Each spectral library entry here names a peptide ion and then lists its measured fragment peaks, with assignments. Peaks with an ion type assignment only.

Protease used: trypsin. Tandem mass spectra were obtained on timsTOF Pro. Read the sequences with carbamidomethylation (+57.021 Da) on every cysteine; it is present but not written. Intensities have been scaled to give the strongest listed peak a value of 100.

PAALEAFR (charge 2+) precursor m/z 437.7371
393.219	26	y3
504.254	8	y4-H2O
522.261	18	y4
635.350	17	y5
706.384	86	y6
777.422	100	y7
Confidence in the match: 99%